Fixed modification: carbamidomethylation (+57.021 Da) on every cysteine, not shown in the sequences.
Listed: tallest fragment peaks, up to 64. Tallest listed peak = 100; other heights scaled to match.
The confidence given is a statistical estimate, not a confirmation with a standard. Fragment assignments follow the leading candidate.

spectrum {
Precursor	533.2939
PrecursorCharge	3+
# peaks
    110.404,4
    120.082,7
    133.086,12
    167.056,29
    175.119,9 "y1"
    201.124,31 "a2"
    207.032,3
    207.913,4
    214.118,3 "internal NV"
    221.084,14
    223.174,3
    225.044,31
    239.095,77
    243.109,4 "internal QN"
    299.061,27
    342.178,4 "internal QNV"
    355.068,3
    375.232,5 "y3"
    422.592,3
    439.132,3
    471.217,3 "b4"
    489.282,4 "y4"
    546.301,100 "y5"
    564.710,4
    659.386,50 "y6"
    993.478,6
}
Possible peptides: {"DIQNVAANIIGNLSR": "90%"}
Mods: none; Precursor error: +0.9 ppm; Intensity explained: 48%; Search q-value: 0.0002; Protein: Importin beta-1 subunit, putative (Tb10.70.4720, Q38BV5); Species: Trypanosoma brucei; Measured neutral mass: 1596.860 Da

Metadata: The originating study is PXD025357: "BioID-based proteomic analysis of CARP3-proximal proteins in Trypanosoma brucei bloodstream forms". The sample under study is from Trypanosoma brucei. The sample: material: cells; time: bloodstream form. The protein sample was treated with trypsin for digestion. The experiment used Q Exactive as its mass spectrometer. Where isotope peaks gave a fragment's charge, it was converted to its singly charged m/z.